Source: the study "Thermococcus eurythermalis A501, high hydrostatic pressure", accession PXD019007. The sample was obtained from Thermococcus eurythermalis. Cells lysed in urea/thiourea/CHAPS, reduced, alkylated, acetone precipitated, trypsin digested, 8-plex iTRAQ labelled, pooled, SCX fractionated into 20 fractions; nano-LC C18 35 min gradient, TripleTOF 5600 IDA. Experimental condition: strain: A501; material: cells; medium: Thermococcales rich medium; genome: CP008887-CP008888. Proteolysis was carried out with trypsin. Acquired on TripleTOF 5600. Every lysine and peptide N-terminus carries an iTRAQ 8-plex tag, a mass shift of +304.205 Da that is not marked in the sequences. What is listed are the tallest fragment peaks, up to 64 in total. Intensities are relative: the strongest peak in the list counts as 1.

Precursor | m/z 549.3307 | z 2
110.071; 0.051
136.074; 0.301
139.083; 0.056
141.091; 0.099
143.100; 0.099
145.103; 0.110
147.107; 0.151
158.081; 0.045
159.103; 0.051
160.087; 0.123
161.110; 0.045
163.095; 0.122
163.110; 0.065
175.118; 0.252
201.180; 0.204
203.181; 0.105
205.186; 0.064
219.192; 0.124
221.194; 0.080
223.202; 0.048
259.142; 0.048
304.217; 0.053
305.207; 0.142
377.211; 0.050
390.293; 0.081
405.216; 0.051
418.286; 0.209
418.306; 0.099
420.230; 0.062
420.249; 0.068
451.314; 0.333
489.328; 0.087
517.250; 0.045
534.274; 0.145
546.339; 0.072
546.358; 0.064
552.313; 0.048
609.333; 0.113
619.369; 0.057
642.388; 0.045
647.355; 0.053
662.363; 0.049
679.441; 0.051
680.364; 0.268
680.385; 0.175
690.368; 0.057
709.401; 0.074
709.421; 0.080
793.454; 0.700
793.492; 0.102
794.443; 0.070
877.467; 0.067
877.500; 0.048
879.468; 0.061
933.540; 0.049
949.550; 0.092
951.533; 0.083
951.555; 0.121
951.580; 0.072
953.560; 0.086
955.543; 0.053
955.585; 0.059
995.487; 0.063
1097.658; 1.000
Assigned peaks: 1097.658 [p+]; 136.074 [imm. Y]; 680.364 [y6+]; 175.118 [y1+]; 609.333 [y5+]; 489.328 [b2+]; 709.421 [b4+]; 546.358 [b3+]; 662.363 [y6-H2O+]; 259.142 [y2-NH3+]; 552.313 [y4+]
Top candidate: IAGYITR
Probability correct: 99%
Elemental formula: C43[13C]7H84N13[15N]O13; Bond coverage: 5 of 6; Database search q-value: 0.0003; Protein: Small ribosomal subunit protein eS17 (rps17e, A0A097QQZ7); Position in protein: 50-56; Species: Thermococcus eurythermalis; Measured neutral mass: 1096.647 Da; Residues the ladder does not order: I5-T6